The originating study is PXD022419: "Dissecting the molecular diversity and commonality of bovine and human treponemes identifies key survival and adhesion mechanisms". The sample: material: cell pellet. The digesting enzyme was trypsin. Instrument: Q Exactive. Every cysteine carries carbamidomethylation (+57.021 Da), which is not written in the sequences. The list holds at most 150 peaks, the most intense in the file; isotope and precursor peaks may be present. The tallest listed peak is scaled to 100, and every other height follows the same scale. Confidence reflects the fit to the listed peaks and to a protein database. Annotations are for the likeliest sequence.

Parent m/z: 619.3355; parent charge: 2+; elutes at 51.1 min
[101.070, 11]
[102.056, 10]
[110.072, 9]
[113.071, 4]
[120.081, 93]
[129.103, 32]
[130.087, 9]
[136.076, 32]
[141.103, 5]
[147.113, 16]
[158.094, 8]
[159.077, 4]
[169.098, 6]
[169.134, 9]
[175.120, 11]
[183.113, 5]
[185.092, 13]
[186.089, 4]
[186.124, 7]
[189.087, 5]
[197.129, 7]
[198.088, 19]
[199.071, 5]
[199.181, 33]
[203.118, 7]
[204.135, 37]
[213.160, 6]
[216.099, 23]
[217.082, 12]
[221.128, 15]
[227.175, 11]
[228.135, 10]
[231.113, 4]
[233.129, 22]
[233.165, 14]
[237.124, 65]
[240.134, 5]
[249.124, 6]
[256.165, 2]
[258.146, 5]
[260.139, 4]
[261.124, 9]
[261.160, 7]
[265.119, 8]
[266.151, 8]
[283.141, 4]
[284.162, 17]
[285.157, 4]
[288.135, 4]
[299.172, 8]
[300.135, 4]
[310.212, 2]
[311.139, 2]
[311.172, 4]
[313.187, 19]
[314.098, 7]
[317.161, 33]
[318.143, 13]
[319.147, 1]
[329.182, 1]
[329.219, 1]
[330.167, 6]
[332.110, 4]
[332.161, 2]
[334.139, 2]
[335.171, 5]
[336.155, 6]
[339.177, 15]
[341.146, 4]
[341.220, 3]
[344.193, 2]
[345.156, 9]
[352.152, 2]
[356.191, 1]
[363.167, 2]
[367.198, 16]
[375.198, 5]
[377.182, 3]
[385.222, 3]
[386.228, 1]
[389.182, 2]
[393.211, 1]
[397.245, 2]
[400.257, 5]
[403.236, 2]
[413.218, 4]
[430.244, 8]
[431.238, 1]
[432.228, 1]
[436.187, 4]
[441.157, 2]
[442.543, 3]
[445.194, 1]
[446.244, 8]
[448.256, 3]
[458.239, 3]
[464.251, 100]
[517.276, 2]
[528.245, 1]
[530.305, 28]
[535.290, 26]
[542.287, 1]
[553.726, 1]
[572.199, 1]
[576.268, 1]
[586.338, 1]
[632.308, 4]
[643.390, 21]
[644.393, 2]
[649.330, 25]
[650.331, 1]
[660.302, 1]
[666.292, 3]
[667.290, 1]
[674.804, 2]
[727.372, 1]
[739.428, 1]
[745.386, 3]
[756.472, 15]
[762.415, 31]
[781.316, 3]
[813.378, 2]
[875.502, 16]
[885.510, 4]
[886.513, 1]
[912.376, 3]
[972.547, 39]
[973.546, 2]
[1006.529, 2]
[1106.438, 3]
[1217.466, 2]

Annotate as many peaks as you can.
147.113: y1; 204.135: y2; 367.198: y3; 464.251: y4; 535.290: y5; 649.330: y6; 762.415: y7; 875.502: y8; 216.099: b3; 363.167: b4; 129.103: y1-H2O; 130.087: y1-NH3; 186.124: y2-H2O; 446.244: y4-H2O; 632.308: y6-NH3; 745.386: y7-NH3; 198.088: b3-H2O; 345.156: b4-H2O; 458.239: b5-H2O; 335.171: a4; 283.141: internal NAP; 299.172: internal LNA; 318.143: internal PYG; 332.161: internal APY; 341.220: internal LLN; 389.182: internal APYG; 120.081: Imm-F; 136.076: Imm-Y; 319.147: internal PYG+i; 650.331: y6+i

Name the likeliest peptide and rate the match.
GGTFLLNAPYGK (99%)
Likely also present: TYSELIGNIAR [z=2] - 175.120: y1; 265.119: b2; 352.152: b3; 530.305: y5; 643.390: y6; 756.472: y7; 972.547: y9